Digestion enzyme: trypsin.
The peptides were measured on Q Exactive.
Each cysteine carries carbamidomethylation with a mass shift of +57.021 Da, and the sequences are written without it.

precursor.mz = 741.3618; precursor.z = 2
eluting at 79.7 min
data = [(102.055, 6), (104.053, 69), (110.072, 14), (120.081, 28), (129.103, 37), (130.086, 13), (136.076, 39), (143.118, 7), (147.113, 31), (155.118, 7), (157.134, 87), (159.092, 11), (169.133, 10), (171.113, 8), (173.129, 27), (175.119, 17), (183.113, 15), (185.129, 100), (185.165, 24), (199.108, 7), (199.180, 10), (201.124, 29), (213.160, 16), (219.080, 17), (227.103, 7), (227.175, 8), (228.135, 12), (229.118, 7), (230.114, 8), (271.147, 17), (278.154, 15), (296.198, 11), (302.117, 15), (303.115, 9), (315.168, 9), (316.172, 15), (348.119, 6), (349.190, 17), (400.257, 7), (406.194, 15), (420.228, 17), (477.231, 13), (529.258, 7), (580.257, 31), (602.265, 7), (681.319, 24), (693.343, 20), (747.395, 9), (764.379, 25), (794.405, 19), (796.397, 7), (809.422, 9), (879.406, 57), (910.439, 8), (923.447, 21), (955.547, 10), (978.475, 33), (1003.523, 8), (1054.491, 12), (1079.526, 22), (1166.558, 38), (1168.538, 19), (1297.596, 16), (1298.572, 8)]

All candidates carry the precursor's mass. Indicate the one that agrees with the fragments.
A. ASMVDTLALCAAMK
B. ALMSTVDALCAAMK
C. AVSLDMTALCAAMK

B
Per candidate, the matched b and y ions number 7 for A, 14 for B and 8 for C.

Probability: 0.99
Peaks accounted for: y1 (147.113), y2 (278.154), y3 (349.190), y4 (420.228), y5 (580.257), y6 (693.343), y7 (764.379), y8 (879.406), y9 (978.475), y10 (1079.526), y11 (1166.558), y12 (1297.596), b2 (185.129), b3 (316.172), y1-18 (129.103), y1-17 (130.086), a2 (157.134), int TV-28 (173.129), int TV-18 (183.113), int TV (201.124), int MS (219.080), int CAA (303.115), M immonium (104.053)